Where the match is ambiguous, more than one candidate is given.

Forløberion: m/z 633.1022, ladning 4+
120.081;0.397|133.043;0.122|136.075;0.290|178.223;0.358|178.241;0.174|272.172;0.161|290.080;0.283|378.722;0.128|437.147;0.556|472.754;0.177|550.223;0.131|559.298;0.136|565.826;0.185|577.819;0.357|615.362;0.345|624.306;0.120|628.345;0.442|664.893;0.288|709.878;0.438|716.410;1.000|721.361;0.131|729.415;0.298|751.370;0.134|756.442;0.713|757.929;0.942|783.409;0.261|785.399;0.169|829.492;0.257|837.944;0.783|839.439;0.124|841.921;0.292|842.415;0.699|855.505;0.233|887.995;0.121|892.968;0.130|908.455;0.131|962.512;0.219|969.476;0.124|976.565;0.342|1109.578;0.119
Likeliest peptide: LRPLFEVC(+57.02)GEVVQIRPIFSNR
Match confidence: 90%
Other contenders: nothing close
PTMs: carbamidomethylation on C8 | Molecular formula: C114H185N33O30S | Error: +4.4 ppm | Matched intensity: 36% | Bond coverage: 7 of 20 | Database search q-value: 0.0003 | Protein: Spliceosome associated factor 3, U4/U6 recycling protein (Sart3, Q9JLI8) | Location: 722-742 | Species: Mus musculus | Precursor neutral mass: 2528.380 Da
Identified fragments:
120.081	Imm-F
133.043	Imm-C(cam)
378.722	b6++
565.826	y9++
615.362	y10++
664.893	y11++
729.415	y12++
756.442	b6
757.929	y13++
837.944	y14++
855.505	b7
Likely co-fragmented peptide: C(+57.02)EFLPFLSPR (2+, m/z 633.32): y2 272.172, b2 290.080, b3 437.147, y6 716.410, y7 829.492, y8 976.565

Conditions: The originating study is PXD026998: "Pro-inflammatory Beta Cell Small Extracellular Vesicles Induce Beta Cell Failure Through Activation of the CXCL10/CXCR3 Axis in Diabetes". Derived from Mus musculus. Sample conditions: strain: MIN6; material: small extracellular vesicles from beta cells; treatment: pro-inflammatory cytokines. The protein sample was treated with trypsin for digestion. Instrument: Orbitrap Fusion Lumos; fragmentation: HCD.